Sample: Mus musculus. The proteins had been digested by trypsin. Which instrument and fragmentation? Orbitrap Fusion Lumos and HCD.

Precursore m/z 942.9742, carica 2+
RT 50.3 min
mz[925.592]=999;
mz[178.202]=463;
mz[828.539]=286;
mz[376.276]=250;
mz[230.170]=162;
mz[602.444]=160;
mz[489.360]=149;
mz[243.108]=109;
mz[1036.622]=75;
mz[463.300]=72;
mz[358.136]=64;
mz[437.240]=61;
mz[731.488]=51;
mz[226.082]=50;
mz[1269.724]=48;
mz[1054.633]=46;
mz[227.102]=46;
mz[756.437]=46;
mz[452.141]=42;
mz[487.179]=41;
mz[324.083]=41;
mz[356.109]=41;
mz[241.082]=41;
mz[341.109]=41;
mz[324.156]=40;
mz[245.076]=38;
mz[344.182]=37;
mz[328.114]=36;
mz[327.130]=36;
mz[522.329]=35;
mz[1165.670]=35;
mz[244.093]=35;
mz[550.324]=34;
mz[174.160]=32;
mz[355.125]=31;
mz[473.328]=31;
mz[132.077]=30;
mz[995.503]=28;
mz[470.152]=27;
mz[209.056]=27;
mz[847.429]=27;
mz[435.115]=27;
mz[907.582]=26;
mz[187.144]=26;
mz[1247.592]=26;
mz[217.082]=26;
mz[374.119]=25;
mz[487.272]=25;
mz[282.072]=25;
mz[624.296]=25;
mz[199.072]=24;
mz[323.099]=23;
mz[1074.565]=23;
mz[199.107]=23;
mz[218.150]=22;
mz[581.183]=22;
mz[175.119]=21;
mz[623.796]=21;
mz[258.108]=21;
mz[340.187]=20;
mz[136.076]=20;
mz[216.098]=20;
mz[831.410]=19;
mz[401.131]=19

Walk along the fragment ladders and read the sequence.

The 2+ precursor ion, m/z 942.9742, has neutral mass 1883.934 Da.

y series, reading in from the C-terminus, initial value water plus a proton (19.018):
y1 376.276: +357.258 = K(+229.16)
y2 489.360: +113.084 = L/I
y3 602.444: +113.084 = L/I
y4 731.488: +129.044 = E
y5 828.539: +97.051 = P
y6 925.592: +97.053 = P
y7 1054.633: +129.041 = E
y9 1269.724: +215.091 = a gap consistent with N + T, or Q + S
Mass difference, last y ion to MH+: 615.22 = residues not identified by this step

b series read N-terminus first; origin at a proton (1.007):
b2 243.108: +242.101 = a gap consistent with N + Q
b3 358.136: +115.028 = D
b4 487.179: +129.043 = E

From b 487.179, y 1269.724 and the neutral mass: 129.05 = E

So far the sequence reads [gap 242.101]DEE[gap 215.091]EPPELLK(tmt), with masses in place of the unread parts. Mass does not tell L from I, so L stands for either.

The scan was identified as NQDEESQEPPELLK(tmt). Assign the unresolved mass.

NQ accounts for the 242.101 gap (calc. 242.102).
SQ accounts for the 215.091 gap (calc. 215.091).
Total: 1883.932 Da calculated, 1883.934 Da from the precursor.

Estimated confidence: 99%
Peak annotations: 199.072 internal-ES-18 | 199.107 internal-EP-28 | 216.098 internal-SQ | 217.082 internal-ES | 226.082 b2-17 | 227.102 internal-EP | 230.170 cleaved tag | 243.108 b2 | 244.093 internal-QD | 245.076 internal-DE | 258.108 internal-QE | 324.156 internal-EPP | 340.187 internal-PEL | 341.109 b3-17 | 356.109 internal-DEE-18 | 358.136 b3 | 374.119 internal-DEE | 376.276 y1 | 437.240 internal-PPEL | 470.152 b4-17 | 487.179 b4 | 489.360 y2 | 550.324 internal-PPELL | 602.444 y3 | 731.488 y4 | 828.539 y5 | 907.582 y6-18 | 925.592 y6 | 1036.622 y7-18 | 1054.633 y7 | 1165.670 y8-17 | 1269.724 y9